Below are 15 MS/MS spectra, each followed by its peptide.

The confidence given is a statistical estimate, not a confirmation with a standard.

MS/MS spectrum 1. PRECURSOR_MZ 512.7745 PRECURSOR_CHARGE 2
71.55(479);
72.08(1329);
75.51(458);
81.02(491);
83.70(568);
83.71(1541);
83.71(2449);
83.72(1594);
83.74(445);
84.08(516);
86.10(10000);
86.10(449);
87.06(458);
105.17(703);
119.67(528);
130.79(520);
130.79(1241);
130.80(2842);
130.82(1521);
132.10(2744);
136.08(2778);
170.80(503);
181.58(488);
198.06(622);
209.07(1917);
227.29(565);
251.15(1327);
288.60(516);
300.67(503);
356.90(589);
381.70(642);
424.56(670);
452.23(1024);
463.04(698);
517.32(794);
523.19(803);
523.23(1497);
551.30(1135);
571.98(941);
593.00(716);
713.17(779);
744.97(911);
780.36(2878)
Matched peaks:
86.10 immonium L/I
780.36 b7
132.10 y1
72.08 immonium V
251.15 b2
551.30 b5
452.23 b4
87.06 immonium N
Rank 1: IHSNVNDLL (high, 99%)
Calculated mass: 1023.5349 Da
Precursor mass error: -0.5 ppm
Backbone bonds with an ion: 5 of 8
Source protein: Beta-1-syntrophin (SNTB1, Q13884)
Position in protein: 293-301

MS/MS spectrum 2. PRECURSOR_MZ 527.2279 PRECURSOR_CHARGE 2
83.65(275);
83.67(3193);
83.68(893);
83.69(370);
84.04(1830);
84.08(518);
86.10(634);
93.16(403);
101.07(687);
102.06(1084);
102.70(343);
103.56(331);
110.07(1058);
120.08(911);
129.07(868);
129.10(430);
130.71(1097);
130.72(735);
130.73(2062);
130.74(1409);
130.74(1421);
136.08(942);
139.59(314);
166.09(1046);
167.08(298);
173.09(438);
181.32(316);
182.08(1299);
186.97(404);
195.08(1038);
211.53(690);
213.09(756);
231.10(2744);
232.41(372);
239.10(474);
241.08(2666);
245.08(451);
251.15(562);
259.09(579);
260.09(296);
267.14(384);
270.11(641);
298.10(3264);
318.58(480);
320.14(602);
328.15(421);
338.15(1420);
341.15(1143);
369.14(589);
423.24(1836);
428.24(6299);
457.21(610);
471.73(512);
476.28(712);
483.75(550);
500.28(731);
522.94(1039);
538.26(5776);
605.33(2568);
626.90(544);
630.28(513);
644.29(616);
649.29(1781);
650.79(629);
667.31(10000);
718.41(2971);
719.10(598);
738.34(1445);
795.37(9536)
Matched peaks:
667.31 y5
795.37 y7
538.26 y4
298.10 b3-18
231.10 a2
241.08 b2-18
423.24 y3
84.04 immonium E-18
649.29 y5-18
738.34 y6
102.06 a1
166.09 y1
120.08 immonium F
129.07 int GA
101.07 int GA-28
369.14 b4-18
259.09 b2
245.08 int ED
267.14 y2
Rank 1: EEGAEDRTF (high, 99%)
Calculated mass: 1052.4411 Da
Precursor mass error: +0.2 ppm
Backbone bonds with an ion: 7 of 8
Source protein: Structural maintenance of chromosomes protein 1A (SMC1A, Q14683)
Position in protein: 86-94

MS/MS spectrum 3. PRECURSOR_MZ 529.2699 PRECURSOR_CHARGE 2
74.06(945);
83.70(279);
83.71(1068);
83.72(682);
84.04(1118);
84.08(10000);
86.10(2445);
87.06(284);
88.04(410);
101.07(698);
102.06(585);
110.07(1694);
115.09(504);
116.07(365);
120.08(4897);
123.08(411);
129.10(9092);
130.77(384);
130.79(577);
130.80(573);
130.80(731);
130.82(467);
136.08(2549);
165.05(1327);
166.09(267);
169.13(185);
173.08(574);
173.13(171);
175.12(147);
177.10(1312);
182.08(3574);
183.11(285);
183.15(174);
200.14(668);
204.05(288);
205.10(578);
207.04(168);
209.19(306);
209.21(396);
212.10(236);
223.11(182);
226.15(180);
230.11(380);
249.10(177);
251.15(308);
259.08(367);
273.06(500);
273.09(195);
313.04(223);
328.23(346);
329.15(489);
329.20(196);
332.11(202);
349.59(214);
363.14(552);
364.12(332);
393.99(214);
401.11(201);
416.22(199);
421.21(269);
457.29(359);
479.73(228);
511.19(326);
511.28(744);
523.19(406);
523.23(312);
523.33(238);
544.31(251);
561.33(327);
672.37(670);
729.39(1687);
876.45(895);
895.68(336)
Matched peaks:
84.08 immonium K-17
120.08 immonium F
182.08 y1
136.08 immonium Y
729.39 b7
84.04 immonium Q-17
74.06 immonium T
876.45 b8
101.07 immonium Q
672.37 b6
200.14 b2
329.15 y2
88.04 immonium D
328.23 b3
183.11 b2-17
544.31 b5
Rank 1: KAKDTQGFY (high, 99%)
Calculated mass: 1056.5240 Da
Precursor mass error: +1.2 ppm
Backbone bonds with an ion: 6 of 8
Source protein: Protein mono-ADP-ribosyltransferase PARP14 (PARP14, Q460N5)
Position in protein: 1201-1209

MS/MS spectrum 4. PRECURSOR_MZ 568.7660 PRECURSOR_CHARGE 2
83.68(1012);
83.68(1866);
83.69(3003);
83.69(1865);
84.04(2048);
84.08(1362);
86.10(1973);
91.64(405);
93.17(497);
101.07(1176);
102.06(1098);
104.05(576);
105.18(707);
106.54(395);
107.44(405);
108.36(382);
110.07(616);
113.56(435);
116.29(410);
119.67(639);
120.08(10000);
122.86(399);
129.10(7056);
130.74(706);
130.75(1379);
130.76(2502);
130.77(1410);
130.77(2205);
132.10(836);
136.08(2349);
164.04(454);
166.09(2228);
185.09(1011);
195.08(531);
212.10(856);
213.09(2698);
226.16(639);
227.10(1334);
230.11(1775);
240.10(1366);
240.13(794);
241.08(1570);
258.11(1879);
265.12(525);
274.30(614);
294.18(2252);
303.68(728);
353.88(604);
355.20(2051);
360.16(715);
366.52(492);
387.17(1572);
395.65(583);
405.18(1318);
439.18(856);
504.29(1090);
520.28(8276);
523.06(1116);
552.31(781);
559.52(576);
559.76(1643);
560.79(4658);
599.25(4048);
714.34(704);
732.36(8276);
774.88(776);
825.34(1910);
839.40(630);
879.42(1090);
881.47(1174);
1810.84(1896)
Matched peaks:
120.08 immonium F
520.28 y4
732.36 y6
599.25 b5-18
213.09 int PD
294.18 y2
166.09 y1
355.20 int PEK
84.04 immonium E-18
825.34 b7-18
258.11 b2
230.11 a2
559.76 prec-18(2+)
387.17 b3-18
241.08 b2-17
240.10 b2-18
84.08 immonium K-17
227.10 int PE
405.18 b3
101.07 a1
102.06 immonium E
879.42 y7
185.09 int PD-28
439.18 int PDPE
360.16 int FPD
714.34 y6-18
Rank 1: QEFPDPEKF (high, 99%)
Calculated mass: 1135.5186 Da
Precursor mass error: -1.0 ppm
Backbone bonds with an ion: 5 of 8
Source protein: Cytochrome P450 2E1 (CYP2E1, P05181)
Position in protein: 401-409

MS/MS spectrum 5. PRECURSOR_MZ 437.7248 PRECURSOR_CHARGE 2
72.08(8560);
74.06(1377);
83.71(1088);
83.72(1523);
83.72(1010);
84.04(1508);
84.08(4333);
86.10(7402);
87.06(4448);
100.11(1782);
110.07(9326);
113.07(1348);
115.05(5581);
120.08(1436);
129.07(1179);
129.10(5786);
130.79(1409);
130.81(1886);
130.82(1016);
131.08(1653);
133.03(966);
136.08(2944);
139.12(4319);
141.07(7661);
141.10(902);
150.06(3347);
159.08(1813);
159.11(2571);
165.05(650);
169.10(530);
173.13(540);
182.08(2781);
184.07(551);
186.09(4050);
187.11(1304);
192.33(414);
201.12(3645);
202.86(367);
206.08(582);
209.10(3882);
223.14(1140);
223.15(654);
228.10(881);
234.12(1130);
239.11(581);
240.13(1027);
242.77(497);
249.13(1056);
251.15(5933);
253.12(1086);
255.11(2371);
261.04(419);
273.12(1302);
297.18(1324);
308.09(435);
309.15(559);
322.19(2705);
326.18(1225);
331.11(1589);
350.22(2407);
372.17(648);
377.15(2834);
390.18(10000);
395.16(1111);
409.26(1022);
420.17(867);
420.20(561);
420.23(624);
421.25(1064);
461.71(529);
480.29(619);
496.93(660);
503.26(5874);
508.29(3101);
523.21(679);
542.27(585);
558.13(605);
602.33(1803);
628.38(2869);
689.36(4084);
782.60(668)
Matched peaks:
390.18 y3
110.07 immonium H
72.08 immonium V
141.07 int AS-18
86.10 immonium L/I
251.15 int IH
503.26 y4
115.05 b2
87.06 a2
689.36 y6
186.09 b3
209.10 int HA
136.08 immonium Y
182.08 y1
322.19 int IHA
159.11 int SV-28
350.22 int VIH
255.11 b4-18
159.08 int AS
602.33 y5
131.08 int AS-28
187.11 int SV
273.12 b4
129.07 int GA
253.12 y2
421.25 int VIHA
223.15 int IH-28
372.17 y3-18
169.10 int SV-18
Rank 1: GGASVIHAY (high, 99%)
Calculated mass: 873.4345 Da
Precursor mass error: +0.7 ppm
Backbone bonds with an ion: 7 of 8
Source protein: Lysine-specific demethylase RSBN1L (RSBN1L, Q6PCB5)
Position in protein: 357-365

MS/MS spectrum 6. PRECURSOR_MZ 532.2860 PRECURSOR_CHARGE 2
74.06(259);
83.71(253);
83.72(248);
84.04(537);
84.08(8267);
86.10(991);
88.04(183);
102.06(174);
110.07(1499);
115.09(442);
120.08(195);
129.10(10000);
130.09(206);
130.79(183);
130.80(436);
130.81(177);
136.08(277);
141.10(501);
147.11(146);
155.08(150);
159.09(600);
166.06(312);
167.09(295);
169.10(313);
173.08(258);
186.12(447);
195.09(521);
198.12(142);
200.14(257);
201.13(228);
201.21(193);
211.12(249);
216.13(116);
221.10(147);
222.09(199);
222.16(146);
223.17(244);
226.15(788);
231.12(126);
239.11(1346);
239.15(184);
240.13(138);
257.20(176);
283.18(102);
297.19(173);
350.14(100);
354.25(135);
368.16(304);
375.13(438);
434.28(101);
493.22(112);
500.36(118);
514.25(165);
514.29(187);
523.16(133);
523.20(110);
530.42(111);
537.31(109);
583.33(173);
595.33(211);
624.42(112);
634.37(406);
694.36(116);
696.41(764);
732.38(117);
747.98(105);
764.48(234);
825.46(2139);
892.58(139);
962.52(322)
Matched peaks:
825.46 y7
110.07 immonium H
239.11 b2
86.10 immonium L/I
696.41 y6
84.04 immonium E-18
962.52 y8
368.16 b3
74.06 a1
211.12 a2
102.06 immonium E
583.33 y5
221.10 b2-18
350.14 b3-18
Rank 1: THEIRSHAL (high, 99%)
Calculated mass: 1062.5570 Da
Precursor mass error: +0.4 ppm
Backbone bonds with an ion: 4 of 8
Source protein: Zinc finger protein 101 (ZNF101, Q8IZC7)
Position in protein: 270-278

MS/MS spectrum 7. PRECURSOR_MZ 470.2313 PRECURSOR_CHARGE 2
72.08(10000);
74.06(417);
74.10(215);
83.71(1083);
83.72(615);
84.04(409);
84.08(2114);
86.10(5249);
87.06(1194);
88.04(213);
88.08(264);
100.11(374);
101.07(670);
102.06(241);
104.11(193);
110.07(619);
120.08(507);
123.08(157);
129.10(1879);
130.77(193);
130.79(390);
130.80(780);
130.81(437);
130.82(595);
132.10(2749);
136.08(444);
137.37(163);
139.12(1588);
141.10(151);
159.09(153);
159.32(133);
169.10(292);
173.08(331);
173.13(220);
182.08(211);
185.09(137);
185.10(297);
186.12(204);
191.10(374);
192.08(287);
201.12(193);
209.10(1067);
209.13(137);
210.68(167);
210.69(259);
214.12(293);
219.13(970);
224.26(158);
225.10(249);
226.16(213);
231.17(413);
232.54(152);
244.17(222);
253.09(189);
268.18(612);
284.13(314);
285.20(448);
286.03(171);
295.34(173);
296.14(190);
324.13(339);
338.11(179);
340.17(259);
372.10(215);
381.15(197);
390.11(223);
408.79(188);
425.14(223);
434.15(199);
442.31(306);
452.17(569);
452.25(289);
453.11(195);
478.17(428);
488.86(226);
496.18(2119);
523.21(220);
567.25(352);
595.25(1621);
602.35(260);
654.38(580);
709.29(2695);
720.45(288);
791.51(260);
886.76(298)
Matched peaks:
72.08 immonium V
86.10 immonium L/I
132.10 y1
709.29 b7
496.18 b5
595.25 b6
87.06 immonium N
209.10 b2
110.07 immonium H
478.17 b5-18
231.17 y2
567.25 a6
324.13 b3
214.12 int VN
225.10 int HD-28
425.14 int HDGD
88.04 immonium D
186.12 int VN-28
381.15 b4
296.14 a3
253.09 int HD
Rank 1: AHDGDVNVI (high, 99%)
Calculated mass: 938.4458 Da
Precursor mass error: +2.4 ppm
Backbone bonds with an ion: 7 of 8
Source protein: Glutamate-rich WD repeat-containing protein 1 (GRWD1, Q9BQ67)
Position in protein: 306-314

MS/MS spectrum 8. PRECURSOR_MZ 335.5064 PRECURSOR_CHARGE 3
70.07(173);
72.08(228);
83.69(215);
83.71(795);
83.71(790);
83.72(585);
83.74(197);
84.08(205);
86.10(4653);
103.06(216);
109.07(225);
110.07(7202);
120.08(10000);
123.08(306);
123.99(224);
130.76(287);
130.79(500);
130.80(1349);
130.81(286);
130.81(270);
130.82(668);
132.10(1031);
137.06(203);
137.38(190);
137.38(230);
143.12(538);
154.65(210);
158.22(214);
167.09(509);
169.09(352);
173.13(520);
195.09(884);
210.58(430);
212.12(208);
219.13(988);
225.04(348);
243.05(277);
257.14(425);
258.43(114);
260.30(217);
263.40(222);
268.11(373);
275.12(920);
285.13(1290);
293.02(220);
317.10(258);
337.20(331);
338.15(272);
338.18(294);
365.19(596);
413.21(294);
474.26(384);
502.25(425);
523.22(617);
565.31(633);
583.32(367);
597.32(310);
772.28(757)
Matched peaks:
120.08 immonium F
110.07 immonium H
86.10 immonium L/I
285.13 b2
132.10 y1
219.13 y2
275.12 int HH
195.09 int HG
565.31 y6-18
365.19 int HGLG
167.09 int HG-28
257.14 a2
583.32 y6
338.18 y3-18
413.21 y4
Rank 1: FHHGLGHSL (high, 99%)
Calculated mass: 1003.4988 Da
Precursor mass error: -1.4 ppm
Backbone bonds with an ion: 5 of 8
Source protein: Ubinuclein-1 (UBN1, Q9NPG3)
Position in protein: 1082-1090

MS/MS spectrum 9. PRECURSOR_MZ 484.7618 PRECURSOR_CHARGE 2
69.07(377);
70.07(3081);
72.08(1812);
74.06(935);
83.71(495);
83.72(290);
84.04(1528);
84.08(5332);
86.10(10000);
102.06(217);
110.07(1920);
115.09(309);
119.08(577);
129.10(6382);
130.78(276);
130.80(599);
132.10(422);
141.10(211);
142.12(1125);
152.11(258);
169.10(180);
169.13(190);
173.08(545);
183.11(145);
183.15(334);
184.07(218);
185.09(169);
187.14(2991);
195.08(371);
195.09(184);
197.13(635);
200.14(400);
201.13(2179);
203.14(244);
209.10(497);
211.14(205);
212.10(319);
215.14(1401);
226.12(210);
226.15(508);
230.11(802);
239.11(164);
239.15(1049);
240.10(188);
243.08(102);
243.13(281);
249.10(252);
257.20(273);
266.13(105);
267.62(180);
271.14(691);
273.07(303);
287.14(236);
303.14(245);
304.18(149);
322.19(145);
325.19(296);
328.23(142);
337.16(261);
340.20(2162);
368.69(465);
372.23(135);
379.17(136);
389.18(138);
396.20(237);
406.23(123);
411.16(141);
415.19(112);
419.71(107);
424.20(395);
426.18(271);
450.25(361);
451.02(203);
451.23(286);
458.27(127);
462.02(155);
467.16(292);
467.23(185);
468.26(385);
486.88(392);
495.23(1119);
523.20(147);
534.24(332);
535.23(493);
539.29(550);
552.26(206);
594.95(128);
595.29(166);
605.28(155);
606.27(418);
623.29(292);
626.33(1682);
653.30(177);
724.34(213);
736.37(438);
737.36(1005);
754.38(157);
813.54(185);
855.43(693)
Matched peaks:
86.10 immonium L/I
187.14 a2
340.20 y3
110.07 immonium H
626.33 y6
84.04 immonium Q-17
215.14 b2
737.36 y7-17
74.06 immonium T
855.43 y8
197.13 b2-18
539.29 y5
368.69 y7-18(2+)
736.37 y7-18
132.10 y1
424.20 int SAQH
468.26 y4
450.25 y4-18
325.19 b3-18
451.23 y4-17
337.16 int AQH
203.14 y2
287.14 int QSA
226.12 y4-17(2+)
754.38 y7
322.19 y3-18
415.19 int QSAQ
419.71 y8-17(2+)
Rank 1: ITQSAQHAL (high, 99%)
Calculated mass: 967.5087 Da
Precursor mass error: +0.4 ppm
Backbone bonds with an ion: 8 of 8
Source protein: Interleukin enhancer-binding factor 3 (ILF3, Q12906)
Position in protein: 314-322

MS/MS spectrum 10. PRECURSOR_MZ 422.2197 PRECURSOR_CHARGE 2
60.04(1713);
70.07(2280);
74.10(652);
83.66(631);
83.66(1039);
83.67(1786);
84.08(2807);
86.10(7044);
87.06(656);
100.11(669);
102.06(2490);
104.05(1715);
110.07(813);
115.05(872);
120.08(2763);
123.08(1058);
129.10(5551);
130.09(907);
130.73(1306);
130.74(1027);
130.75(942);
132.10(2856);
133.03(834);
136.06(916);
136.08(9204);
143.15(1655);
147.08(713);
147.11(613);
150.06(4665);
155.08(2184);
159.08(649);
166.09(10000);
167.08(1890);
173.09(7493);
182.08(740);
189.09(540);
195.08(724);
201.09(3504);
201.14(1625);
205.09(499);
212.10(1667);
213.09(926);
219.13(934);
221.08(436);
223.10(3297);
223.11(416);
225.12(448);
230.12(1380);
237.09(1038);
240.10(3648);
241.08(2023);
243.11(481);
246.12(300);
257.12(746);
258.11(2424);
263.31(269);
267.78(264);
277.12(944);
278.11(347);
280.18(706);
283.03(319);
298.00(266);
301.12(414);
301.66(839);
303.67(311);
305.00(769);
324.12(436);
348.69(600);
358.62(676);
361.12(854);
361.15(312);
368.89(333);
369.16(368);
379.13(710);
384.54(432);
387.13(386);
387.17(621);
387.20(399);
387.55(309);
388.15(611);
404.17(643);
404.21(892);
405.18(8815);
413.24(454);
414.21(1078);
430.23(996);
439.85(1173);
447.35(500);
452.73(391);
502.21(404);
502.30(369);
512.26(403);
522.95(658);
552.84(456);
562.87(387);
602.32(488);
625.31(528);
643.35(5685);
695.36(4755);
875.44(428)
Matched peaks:
173.09 a2
86.10 immonium L/I
643.35 y7
240.10 b3-18
201.09 b2
132.10 y1
102.06 immonium E
258.11 b3
70.07 immonium P
60.04 immonium S
212.10 int PGG
230.12 a3
414.21 b4
430.23 y5
219.13 y2
625.31 b7
Rank 1: AEGRPGGSL (fairly high, 95%)
Calculated mass: 842.4246 Da
Precursor mass error: +0.3 ppm
Backbone bonds with an ion: 5 of 8
Source protein: Thyroid hormone receptor alpha (THRA, P10827)
Position in protein: 385-393

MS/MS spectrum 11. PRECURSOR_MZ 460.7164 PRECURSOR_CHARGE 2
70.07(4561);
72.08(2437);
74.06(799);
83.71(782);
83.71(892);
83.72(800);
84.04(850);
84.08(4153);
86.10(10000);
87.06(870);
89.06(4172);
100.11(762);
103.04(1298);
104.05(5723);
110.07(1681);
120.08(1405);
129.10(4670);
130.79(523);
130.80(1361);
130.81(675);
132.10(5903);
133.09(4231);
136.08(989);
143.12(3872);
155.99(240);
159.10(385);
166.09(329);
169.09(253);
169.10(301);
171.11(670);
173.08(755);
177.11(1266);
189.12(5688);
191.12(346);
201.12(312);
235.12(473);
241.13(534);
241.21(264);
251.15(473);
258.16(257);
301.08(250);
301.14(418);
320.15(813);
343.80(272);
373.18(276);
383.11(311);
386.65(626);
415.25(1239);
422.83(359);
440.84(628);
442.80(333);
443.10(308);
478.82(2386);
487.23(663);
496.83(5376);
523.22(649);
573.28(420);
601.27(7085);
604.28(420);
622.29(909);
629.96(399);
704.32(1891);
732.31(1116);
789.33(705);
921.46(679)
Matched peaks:
86.10 immonium L/I
601.27 b5
132.10 y1
104.05 immonium M
189.12 y2
704.32 a6
732.31 b6
87.06 immonium N
74.06 a1
789.33 b7
171.11 y2-18
487.23 b4
386.65 b7-17(2+)
241.13 b2-17
573.28 a5
301.14 b5(2+)
373.18 b3
258.16 b2
Rank 1: TRDNNMGL (high, 99%)
Calculated mass: 919.4182 Da
Precursor mass error: +0.1 ppm
Backbone bonds with an ion: 6 of 7
Source protein: COP9 signalosome complex subunit 3 (COPS3, Q9UNS2)
Position in protein: 287-294

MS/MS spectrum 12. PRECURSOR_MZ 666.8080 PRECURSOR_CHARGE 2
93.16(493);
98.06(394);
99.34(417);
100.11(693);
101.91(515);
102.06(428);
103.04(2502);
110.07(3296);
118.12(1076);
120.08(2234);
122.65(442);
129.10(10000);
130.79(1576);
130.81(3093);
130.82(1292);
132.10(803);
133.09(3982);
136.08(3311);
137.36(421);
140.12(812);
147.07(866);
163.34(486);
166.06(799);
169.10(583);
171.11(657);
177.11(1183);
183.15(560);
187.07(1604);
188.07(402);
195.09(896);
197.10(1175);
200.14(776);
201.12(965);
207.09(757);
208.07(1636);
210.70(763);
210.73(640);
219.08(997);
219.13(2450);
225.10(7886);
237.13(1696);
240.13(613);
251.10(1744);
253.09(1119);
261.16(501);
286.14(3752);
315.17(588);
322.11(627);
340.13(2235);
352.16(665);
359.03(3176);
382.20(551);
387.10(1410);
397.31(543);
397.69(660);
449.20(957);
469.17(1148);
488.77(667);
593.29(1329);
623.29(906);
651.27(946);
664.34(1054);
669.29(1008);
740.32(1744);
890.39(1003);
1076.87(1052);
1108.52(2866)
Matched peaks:
225.10 b2
110.07 immonium H
1108.52 y10
219.13 y2
340.13 b3
740.32 b7
593.29 y5
197.10 a2
469.17 b4
664.34 y6
669.29 b6
201.12 y2-18
651.27 b6-18
623.29 y11(2+)
132.10 y1
207.09 b2-18
322.11 b3-18
315.17 int AKD
102.06 immonium E
Rank 1: SHDESIAKDMSL (high, 99%)
Calculated mass: 1331.6027 Da
Precursor mass error: -1.0 ppm
Backbone bonds with an ion: 8 of 11
Source protein: Histone acetyltransferase KAT7 (KAT7, O95251)
Position in protein: 148-159

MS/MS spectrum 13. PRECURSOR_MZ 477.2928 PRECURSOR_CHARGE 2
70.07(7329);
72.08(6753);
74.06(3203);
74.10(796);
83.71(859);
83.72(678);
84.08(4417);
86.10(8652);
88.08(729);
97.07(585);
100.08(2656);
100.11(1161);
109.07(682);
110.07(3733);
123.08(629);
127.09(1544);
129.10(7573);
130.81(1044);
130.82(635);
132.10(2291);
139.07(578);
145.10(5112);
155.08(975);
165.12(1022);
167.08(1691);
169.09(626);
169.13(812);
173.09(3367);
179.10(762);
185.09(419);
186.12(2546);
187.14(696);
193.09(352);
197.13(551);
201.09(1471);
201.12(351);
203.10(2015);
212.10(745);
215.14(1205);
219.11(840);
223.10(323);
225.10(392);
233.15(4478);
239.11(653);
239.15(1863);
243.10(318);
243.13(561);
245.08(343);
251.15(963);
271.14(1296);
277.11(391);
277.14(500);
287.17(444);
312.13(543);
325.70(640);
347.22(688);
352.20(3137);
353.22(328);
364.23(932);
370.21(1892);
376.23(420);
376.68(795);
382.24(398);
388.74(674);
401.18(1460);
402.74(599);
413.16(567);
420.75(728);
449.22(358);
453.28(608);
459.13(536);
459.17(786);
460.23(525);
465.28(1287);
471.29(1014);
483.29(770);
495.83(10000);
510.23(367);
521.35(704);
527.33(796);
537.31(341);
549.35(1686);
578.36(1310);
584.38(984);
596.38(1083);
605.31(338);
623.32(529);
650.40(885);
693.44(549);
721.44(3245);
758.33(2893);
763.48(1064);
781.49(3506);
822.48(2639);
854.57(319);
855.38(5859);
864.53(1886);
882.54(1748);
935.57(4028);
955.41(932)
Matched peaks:
86.10 immonium L/I
145.10 a2
233.15 y2
84.08 immonium K-17
110.07 immonium H
781.49 y7
173.09 b2
721.44 b7
74.06 immonium T
352.20 y3-18
822.48 b8
132.10 y1
370.21 y3
864.53 y8-18
882.54 y8
578.36 y5-18
465.28 y4-18
215.14 y2-18
596.38 y5
763.48 y7-18
471.29 b5
584.38 b6
155.08 b2-18
364.23 int LLH
483.29 y4
212.10 b3-18
453.28 b5-18
402.74 b8-18(2+)
693.44 a7
287.17 int TGK
382.24 y7-18(2+)
Rank 1: ATGKLLHTL (high, 99%)
Calculated mass: 952.5706 Da
Precursor mass error: +0.5 ppm
Backbone bonds with an ion: 7 of 8
Source protein: Superkiller complex protein 8 (SKIC8, Q9GZS3)
Position in protein: 178-186

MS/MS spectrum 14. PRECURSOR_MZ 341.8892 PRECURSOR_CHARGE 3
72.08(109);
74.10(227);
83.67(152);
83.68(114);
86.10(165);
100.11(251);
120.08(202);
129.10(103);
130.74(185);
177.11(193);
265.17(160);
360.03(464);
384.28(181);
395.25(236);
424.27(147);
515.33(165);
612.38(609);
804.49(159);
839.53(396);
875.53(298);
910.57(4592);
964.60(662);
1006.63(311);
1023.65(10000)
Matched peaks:
1023.65 prec
612.38 y6
875.53 b8-17
395.25 b3-17
384.28 a3
86.10 immonium L/I
515.33 y5
804.49 b7-17
72.08 immonium V
Rank 1: RRVPGVRAL (fairly high, 90%)
Calculated mass: 1022.6461 Da
Precursor mass error: -0.4 ppm
Backbone bonds with an ion: 2 of 8
Source protein: Taperin (TPRN, Q4KMQ1)
Position in protein: 84-92

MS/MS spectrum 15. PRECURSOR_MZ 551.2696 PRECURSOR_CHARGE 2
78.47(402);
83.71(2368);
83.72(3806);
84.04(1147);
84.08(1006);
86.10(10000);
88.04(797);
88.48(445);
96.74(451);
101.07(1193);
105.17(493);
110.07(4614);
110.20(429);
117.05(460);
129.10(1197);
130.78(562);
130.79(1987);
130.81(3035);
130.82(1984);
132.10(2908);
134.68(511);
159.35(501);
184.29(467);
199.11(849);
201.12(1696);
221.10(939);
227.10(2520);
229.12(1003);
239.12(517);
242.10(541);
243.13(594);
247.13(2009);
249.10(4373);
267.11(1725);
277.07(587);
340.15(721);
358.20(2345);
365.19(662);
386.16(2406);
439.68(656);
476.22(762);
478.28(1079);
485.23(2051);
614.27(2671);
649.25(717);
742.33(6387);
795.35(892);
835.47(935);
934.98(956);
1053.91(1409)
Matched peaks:
86.10 immonium L/I
742.33 b6
110.07 immonium H
249.10 b2
132.10 y1
614.27 b5
386.16 b3
485.23 b4
247.13 y2
101.07 immonium Q
84.04 a1
229.12 y2-18
221.10 a2
88.04 immonium D
Rank 1: [Gln->pyro-Glu]-QHHVEQLDL (high, 99%)
Calculated mass: 1100.5251 Da
Precursor mass error: -0.4 ppm
Backbone bonds with an ion: 7 of 8
Source protein: ATP-binding cassette sub-family F member 3 (ABCF3, Q9NUQ8)
Position in protein: 562-570

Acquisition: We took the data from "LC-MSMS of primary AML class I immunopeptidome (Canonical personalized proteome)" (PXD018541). The biological material was derived from Homo sapiens. The peptides were analyzed without enzymatic digestion. Mass spectrometer: Q Exactive HF.